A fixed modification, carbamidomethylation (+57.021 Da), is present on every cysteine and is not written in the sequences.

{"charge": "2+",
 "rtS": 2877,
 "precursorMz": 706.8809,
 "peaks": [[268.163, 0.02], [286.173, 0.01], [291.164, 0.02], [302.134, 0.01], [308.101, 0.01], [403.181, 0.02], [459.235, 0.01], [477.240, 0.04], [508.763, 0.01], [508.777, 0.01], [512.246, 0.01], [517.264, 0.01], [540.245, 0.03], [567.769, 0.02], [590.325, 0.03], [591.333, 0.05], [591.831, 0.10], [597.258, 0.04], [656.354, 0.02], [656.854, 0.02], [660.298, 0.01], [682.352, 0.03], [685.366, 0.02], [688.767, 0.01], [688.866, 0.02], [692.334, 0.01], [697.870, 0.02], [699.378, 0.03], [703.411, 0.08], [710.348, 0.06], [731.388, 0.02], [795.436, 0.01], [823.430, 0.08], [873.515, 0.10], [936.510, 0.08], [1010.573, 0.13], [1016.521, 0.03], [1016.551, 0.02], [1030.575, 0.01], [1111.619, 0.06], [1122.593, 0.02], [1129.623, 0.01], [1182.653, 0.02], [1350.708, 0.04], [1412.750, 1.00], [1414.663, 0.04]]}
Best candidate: TEATHGLILWSGK
Estimated probability: 99%
Not ruled out: none in contention
Modifications: none; Elemental formula: C64H101N17O19; Calculated monoisotopic mass: 1411.7460 Da; Precursor mass error: +0.9 ppm; Share of listed intensity explained: 83%; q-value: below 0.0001; Precursor neutral mass: 1411.747 Da; Residues the ladder does not order: S11-K13
Assignments: precursor 1412.75, y9 1010.57, y11^2 591.83, y8 873.52, b8 823.43, b9 936.51, y6 703.41, y10 1111.62, b7 710.35, y4 477.24, b6 597.26, a7 682.35, y5 590.33, b5 540.25, y12^2 iso1 656.85, precursor-18^2 697.87, y11 1182.65, b4 403.18, y12^2 656.35, b10 1122.59, y3 291.16, a5 512.25, b3 302.13, b7-18 692.33, y4-18 459.24, a8 795.44

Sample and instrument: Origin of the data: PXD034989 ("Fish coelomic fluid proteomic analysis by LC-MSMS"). Proteolysis was carried out with trypsin. Instrument for these spectra: timsTOF Pro.